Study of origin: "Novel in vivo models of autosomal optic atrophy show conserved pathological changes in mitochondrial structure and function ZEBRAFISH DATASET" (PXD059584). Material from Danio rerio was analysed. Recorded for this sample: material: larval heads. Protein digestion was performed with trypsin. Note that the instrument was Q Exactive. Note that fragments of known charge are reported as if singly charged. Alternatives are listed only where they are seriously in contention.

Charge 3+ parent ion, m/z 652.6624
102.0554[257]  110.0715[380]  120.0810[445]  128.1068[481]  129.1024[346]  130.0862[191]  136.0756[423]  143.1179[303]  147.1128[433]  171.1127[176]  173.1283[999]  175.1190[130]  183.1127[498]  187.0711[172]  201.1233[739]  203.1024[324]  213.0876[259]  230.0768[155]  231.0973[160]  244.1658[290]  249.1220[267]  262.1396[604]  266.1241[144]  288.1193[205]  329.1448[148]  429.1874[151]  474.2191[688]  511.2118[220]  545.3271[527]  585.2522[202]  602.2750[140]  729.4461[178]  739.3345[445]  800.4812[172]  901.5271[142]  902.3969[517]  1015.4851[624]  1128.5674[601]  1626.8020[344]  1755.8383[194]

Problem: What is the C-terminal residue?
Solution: Lysine, symbol K.

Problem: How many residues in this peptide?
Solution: Residue count: 17.

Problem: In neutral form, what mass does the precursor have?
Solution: A neutral mass of 1954.965 Da follows from (m/z − 1.00728) × 3.

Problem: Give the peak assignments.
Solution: 147.11 (y1 +K), 262.14 (y2 +D), 474.22 (y4 +PD), 602.28 (y5 +Q), 739.33 (y6 +H), 902.40 (y7 +Y), 1015.49 (y8 +L), 1128.57 (y9 +I), 1626.80 (y14), 1755.84 (y15 +E), 201.12 (b2 +VT), 129.10 (y1-H2O), 130.09 (y1-NH3), 585.25 (y5-NH3), 183.11 (b2-H2O), 173.13 (a2), 143.12 (int. GL-CO), 171.11 (int. GL), 187.07 (int. EG), 203.10 (int. TE-CO), 213.09 (int. PD), 230.08 (int. ND), 231.10 (int. TE), 266.12 (int. HQ), 288.12 (int. TEG), 329.14 (int. NDV), 429.19 (int. YHQ), 102.06 (imm E), 110.07 (imm H), 136.08 (imm Y)

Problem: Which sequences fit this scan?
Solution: VTEGLNDVILYHQPDDK (0.99)

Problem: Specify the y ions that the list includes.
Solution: y1, y2, y4, y5, y6, y7, y8, y9, y14 and y15.

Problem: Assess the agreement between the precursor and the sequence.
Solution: Theoretical m/z = 652.6618, thus error = +0.9 ppm.

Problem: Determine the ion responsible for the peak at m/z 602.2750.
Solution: The peak at m/z 602.2750 is y5: the last 5 residues (QPDDK), charge 1+.